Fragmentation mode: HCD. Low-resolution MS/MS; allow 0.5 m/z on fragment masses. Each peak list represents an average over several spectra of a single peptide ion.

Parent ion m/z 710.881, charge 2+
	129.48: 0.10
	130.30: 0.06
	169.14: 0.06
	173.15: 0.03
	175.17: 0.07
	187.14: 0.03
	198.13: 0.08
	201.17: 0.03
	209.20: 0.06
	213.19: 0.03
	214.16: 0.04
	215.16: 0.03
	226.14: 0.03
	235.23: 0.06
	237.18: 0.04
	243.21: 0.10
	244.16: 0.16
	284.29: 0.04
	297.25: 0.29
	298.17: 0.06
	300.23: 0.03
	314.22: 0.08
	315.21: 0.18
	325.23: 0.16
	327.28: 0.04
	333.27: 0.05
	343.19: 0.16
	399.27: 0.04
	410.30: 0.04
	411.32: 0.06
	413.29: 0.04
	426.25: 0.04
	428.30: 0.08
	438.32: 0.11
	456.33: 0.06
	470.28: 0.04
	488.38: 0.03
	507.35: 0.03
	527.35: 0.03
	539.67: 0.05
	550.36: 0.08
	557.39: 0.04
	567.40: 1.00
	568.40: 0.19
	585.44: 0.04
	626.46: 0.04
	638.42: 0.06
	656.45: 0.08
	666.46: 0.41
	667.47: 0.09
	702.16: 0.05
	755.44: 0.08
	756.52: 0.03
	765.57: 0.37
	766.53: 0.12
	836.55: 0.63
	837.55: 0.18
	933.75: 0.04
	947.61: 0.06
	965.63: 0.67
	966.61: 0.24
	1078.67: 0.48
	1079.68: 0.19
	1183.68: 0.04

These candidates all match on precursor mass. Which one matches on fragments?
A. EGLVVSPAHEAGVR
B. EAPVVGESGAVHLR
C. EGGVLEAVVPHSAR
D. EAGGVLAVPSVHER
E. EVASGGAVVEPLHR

The answer is EGGVLEAVVPHSAR, option C. Ion matches (b and y): 6 for A, 4 for B, 17 for C, 4 for D and 2 for E.

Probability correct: 99%
Labelled peaks:
- 169.14: b2-H2O
- 175.17: y1
- 187.14: b2
- 226.14: b3-H2O
- 244.16: b3
- 315.21: a4 or y3-H2O
- 325.23: b4-H2O
- 333.27: y3
- 343.19: b4
- 428.30: a5
- 438.32: b5-H2O
- 456.33: b5
- 470.28: y4
- 550.36: y5-NH3
- 557.39: a6
- 567.40: y5
- 568.40: y5+i
- 585.44: b6
- 638.42: b7-H2O
- 656.45: b7
- 666.46: y6
- 667.47: y6+i
- 755.44: b8
- 756.52: b8+i
- 765.57: y7
- 766.53: y7+i
- 836.55: y8
- 837.55: y8+i
- 947.61: y9-H2O
- 965.63: y9
- 966.61: y9+i
- 1078.67: y10
- 1079.68: y10+i